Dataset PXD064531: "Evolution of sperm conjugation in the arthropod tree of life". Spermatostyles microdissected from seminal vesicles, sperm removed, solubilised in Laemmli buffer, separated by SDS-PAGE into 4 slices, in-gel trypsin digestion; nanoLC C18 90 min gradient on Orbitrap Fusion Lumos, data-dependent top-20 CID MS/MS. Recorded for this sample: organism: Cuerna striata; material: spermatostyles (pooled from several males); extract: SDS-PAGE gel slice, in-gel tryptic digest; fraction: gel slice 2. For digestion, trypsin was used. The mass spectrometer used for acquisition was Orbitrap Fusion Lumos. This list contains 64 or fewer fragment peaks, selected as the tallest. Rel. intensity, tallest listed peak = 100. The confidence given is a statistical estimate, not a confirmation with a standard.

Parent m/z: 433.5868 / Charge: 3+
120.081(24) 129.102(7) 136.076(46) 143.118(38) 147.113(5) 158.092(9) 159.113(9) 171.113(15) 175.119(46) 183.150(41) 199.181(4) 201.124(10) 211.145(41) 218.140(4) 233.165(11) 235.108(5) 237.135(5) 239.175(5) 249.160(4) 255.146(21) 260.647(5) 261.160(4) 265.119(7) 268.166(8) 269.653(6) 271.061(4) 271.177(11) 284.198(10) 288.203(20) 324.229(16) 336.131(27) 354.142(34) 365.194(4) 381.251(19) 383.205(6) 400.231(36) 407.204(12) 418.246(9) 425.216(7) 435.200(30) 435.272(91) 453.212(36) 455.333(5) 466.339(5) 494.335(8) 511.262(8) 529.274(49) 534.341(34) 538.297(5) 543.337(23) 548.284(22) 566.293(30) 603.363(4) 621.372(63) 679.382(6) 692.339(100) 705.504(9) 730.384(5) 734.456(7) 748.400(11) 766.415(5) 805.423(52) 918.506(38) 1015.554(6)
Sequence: GILPLIYEQPR (99%)
Modified residues: none
Chemical formula: C61H99N15O16
Calculated mass: 1297.7394 Da
Precursor mass error: -0.7 ppm
Share of listed intensity explained: 54%
Precursor neutral mass: 1297.739 Da
What each peak is:
ion	m/z
y(1)	175.119
y(3)	400.231
y(4)	529.274
y(5)	692.339
y(6)	805.423
y(7)	918.506
y(8)	1015.554
y(10)²⁺	621.372
b(2)	171.113
b(3)	284.198
b(4)	381.251
b(5)	494.335
y(1)-NH3	158.092
y(2)-NH3	255.146
y(3)-NH3	383.205
y(4)-H2O	511.262
a(2)	143.118
a(5)	466.339
LP-CO internal	183.150
LP internal	211.145
ILP internal	324.229
imm(Y)	136.076